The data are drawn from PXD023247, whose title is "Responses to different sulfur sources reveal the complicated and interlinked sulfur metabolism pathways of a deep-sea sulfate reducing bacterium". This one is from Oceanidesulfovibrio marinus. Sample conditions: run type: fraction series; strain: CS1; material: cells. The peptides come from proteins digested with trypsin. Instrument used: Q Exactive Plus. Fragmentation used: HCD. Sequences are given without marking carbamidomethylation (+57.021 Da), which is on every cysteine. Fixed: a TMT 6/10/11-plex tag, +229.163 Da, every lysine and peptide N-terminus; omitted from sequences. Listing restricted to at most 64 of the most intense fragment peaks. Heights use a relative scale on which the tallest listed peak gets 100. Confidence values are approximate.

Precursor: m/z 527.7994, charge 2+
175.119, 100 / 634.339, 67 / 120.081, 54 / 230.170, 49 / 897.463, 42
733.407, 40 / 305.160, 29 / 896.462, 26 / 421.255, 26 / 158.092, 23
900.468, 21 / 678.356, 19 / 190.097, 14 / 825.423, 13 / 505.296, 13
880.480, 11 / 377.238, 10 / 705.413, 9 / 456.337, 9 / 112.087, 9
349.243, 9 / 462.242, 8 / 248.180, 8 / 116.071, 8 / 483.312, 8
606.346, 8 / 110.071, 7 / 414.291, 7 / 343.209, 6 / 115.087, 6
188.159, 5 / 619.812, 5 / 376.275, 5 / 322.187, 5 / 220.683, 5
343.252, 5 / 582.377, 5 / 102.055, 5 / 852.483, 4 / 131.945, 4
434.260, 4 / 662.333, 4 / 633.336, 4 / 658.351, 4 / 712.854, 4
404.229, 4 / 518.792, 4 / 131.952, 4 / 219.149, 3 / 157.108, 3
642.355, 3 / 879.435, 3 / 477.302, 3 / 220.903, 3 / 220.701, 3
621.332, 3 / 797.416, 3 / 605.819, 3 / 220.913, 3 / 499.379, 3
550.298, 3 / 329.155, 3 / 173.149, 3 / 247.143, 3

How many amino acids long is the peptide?
7 residues in total.

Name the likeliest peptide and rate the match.
FGAEVFR, probability 0.99

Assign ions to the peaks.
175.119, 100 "y1+" / 634.339, 67 "b4+" / 120.081, 54 "immonium F" / 230.170, 49 "whole tag" / 897.463, 42 "unknown"
733.407, 40 "b5+" / 305.160, 29 "y2-NH3+" / 896.462, 26 "unknown" / 421.255, 26 "y3+" / 158.092, 23 "y1-NH3+"
900.468, 21 "unknown" / 678.356, 19 "y6+" / 190.097, 14 "unknown" / 825.423, 13 "unknown" / 505.296, 13 "b3+"
880.480, 11 "b6+" / 377.238, 10 "b1+" / 705.413, 9 "a5+" / 456.337, 9 "unknown" / 112.087, 9 "immonium R-NH3"
349.243, 9 "a1+" / 462.242, 8 "unknown" / 248.180, 8 "unknown" / 116.071, 8 "unknown" / 483.312, 8 "unknown"
606.346, 8 "a4+" / 110.071, 7 "unknown" / 414.291, 7 "unknown" / 343.209, 6 "unknown" / 115.087, 6 "unknown"
188.159, 5 "unknown" / 619.812, 5 "unknown" / 376.275, 5 "unknown" / 322.187, 5 "y2+" / 220.683, 5 "unknown"
343.252, 5 "unknown" / 582.377, 5 "unknown" / 102.055, 5 "immonium E" / 852.483, 4 "a6+" / 131.945, 4 "unknown"
434.260, 4 "b2+" / 662.333, 4 "unknown" / 633.336, 4 "unknown" / 658.351, 4 "unknown" / 712.854, 4 "unknown"
404.229, 4 "y3-NH3+" / 518.792, 4 "precursor-H2O++" / 131.952, 4 "unknown" / 219.149, 3 "int(VF-CO)" / 157.108, 3 "y1-H2O+"
642.355, 3 "unknown" / 879.435, 3 "unknown" / 477.302, 3 "a3+" / 220.903, 3 "unknown" / 220.701, 3 "unknown"
621.332, 3 "y5+" / 797.416, 3 "unknown" / 605.819, 3 "unknown" / 220.913, 3 "unknown" / 499.379, 3 "unknown"
550.298, 3 "y4+" / 329.155, 3 "unknown" / 173.149, 3 "unknown" / 247.143, 3 "int(VF)"

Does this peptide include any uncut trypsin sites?
Count: 0.

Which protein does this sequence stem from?
NADH-quinone oxidoreductase subunit B (nuoB, A0A6P1ZN19), residues 63 to 69.

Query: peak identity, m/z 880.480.
The peak at m/z 880.480 is the ion b6+, which here means the first 6 residues (FGAEVF), charge 1+.